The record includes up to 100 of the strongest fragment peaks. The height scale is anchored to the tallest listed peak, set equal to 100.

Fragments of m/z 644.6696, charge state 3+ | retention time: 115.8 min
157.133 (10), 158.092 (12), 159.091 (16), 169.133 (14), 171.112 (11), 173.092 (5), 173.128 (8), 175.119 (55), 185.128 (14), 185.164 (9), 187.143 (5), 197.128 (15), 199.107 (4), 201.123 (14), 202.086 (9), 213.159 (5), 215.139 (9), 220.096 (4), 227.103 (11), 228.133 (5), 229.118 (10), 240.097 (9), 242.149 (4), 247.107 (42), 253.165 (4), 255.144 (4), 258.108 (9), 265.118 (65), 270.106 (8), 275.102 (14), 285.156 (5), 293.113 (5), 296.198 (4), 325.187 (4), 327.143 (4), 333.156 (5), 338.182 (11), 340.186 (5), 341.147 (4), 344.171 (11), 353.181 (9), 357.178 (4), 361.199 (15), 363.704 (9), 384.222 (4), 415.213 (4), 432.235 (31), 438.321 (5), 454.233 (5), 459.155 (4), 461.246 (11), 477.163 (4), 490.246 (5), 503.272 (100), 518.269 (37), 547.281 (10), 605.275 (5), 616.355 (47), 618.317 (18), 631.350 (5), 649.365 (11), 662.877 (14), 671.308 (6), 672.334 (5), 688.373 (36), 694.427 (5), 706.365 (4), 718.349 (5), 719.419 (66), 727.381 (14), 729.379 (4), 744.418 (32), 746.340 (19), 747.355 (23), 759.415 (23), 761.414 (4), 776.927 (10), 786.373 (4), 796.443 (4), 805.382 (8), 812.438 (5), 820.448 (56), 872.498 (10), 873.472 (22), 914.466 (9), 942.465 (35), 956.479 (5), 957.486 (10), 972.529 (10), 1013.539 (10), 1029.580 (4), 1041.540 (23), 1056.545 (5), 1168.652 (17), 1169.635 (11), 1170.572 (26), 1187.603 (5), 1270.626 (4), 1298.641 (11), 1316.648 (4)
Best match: EYSDLRPVVEQIAAWR [secure]
PTMs: none
Calculated mass: 1930.9901 Da
Mass error: -1.6 ppm
Share of listed intensity explained: 61%
From protein: Peptide chain release factor 1 (prfA, Q5LQM7)
Position in protein: 36-51
Measured neutral mass: 1930.987 Da
Order not shown by the fragments: E1-Y2, P7-V8, V9-E10
Peak annotations:
y1	175.12
y2	361.20
y3	432.24
y4	503.27
y5	616.36
y6	744.42
y8	972.53
y10	1168.65
y11++	662.88
y12++	719.42
y13++	776.93
y14++	820.45
b2	293.11
b11	1316.65
y1-NH3	158.09
y2-NH3	344.17
y3-NH3	415.21
y6-NH3	727.38
b2-H2O	275.10
b4-H2O	477.16
b6-H2O	746.34
b8-H2O	942.47
b9-H2O	1041.54
b10-H2O	1170.57
b11-H2O	1298.64
b12-H2O++	706.37
a2	265.12
int IA-CO	157.13
int PV-CO	169.13
int IA	185.13
int PV	197.13
int DL-CO	201.12
int DL	229.12
int EQ-H2O	240.10
int QI	242.15
int EQ	258.11
int PVV	296.20
int VEQ	357.18
int QIAA	384.22
immonium W	159.09

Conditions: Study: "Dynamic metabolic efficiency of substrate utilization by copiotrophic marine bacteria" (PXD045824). The study covers Alteromonas macleodii and Ruegeria pomeroyi DSS-3. Sample details: strain: DSS-3; material: cells; medium: acetate. Digestion: trypsin. MS instrument: Orbitrap Fusion.